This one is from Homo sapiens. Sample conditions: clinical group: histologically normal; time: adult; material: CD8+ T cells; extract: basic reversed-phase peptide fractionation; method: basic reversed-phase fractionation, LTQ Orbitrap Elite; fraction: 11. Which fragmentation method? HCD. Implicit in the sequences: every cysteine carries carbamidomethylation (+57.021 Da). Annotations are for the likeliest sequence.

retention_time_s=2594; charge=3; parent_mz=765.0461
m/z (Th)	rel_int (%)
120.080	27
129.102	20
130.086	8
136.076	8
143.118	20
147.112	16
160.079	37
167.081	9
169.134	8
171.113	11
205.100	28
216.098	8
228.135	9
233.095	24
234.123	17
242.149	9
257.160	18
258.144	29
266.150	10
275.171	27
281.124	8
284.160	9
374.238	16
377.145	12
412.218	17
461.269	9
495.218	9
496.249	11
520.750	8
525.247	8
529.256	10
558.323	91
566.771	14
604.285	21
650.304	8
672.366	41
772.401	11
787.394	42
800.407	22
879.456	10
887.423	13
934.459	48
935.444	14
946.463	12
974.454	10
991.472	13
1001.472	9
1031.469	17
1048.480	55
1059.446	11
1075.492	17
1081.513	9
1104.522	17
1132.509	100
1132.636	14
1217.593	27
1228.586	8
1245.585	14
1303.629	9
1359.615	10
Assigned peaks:
120.080  F immonium
129.102  y1-18
130.086  y1-17
143.118  internal GI-28
147.112  y1
171.113  internal GI
205.100  a2
216.098  internal SQ
228.135  internal IN
233.095  b2
257.160  y2-18
258.144  y2-17
266.150  internal PVS-18
275.171  y2
284.160  internal PVS
374.238  y3
377.145  internal NFD
412.218  internal PSVQ
461.269  y4
529.256  b10-18^2
558.323  y5
566.771  b11^2
604.285  b5
672.366  y6
787.394  y7
800.407  b7
934.459  y8
1001.472  b19-17^2
1031.469  y9-17
1228.586  b12-17
Possible peptides:
* MTSQRPVSSTGINFDNPSVQK: 99%
Modified residues: none
Formula: C96H157N29O34S
Calculated mass: 2292.1168 Da
Mass error: -0.2 ppm
Intensity explained: 56%
Cleavages seen: 12 of 20
Protein match: Nuclear receptor coactivator 5 (NCOA5, Q9HCD5)
Location: 522-542
Organism: Homo sapiens
Precursor neutral mass: 2292.116 Da
Residues the ladder does not order: M1-T2, S3-R5, P6-V7, S8-G11, I12-N13